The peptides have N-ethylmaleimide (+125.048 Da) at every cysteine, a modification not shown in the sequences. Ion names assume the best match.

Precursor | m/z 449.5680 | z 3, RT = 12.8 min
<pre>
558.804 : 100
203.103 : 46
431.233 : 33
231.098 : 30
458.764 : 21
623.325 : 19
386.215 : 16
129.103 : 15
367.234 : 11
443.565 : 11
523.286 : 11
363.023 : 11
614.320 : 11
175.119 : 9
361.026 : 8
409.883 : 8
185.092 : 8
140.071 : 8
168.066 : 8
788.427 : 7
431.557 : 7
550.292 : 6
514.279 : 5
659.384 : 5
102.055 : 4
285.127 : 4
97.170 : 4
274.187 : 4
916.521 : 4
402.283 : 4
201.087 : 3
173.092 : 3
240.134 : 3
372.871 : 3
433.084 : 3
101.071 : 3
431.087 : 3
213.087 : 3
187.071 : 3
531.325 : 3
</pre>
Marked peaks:
175.119: y1
274.187: y2
402.283: y3
531.325: y4
659.384: y5
788.427: y6
916.521: y7
458.764: y7 2+
523.286: y8 2+
558.804: y9 2+
372.871: y9 3+
623.325: y10 2+
231.098: b2
514.279: y8-H2O 2+
550.292: y9-NH3 2+
614.320: y10-H2O 2+
213.087: b2-H2O
203.103: a2
443.565: p-H2O 3+
173.092: int. EA-CO
201.087: int. EA
101.071: Q immonium
102.055: E immonium
Peptide call: TEAEKEQEKVR
Posterior probability: 99%
Modified residues: none; Formula: C55H95N17O22; Monoisotopic mass: 1345.6838 Da; Bonds covered: 10 of 10; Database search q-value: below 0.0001; Precursor neutral mass: 1345.682 Da

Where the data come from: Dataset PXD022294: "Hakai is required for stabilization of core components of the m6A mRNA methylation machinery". The sample was obtained from Drosophila melanogaster. Recorded for this sample: strain: S2R+; material: cells; genotype: control knockdown (lacZ dsRNA). Protease used: trypsin. Tandem mass spectra were obtained on Q Exactive Plus by means of HCD fragmentation.